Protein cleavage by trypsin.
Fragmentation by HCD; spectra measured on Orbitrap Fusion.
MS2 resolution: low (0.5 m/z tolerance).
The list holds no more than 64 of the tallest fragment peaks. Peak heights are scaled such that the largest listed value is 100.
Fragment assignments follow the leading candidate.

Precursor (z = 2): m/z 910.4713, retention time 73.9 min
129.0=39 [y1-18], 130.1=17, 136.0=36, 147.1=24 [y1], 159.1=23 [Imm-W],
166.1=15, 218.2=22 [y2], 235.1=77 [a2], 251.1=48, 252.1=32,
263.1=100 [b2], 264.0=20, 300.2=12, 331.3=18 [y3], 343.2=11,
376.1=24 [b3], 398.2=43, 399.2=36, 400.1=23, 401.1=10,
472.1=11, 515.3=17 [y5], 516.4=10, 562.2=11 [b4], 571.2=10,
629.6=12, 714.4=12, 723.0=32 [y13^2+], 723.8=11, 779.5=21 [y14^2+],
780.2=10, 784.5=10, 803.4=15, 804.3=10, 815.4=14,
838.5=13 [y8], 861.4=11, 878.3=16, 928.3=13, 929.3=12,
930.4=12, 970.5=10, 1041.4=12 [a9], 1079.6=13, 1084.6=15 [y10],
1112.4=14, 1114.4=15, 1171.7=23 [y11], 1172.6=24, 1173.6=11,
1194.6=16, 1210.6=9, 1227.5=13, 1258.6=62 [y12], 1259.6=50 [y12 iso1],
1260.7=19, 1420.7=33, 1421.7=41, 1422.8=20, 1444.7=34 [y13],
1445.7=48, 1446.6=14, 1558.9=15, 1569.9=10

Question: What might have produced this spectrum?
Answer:
#1 YVIWSSDMSHVALLAK - 0.99

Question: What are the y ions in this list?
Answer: y1, y2, y3, y5, y8, y10, y11, y12, y13 and y14.

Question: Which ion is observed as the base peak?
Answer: m/z 263.1 = b2; the first 2 residues (YV), charge 1+.

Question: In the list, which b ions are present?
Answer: b2, b3 and b4.

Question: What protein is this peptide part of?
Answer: Coatomer subunit alpha (copa.L, A0A8J0TIC5), residues 509 to 524; number of other genes with the same peptide: 3.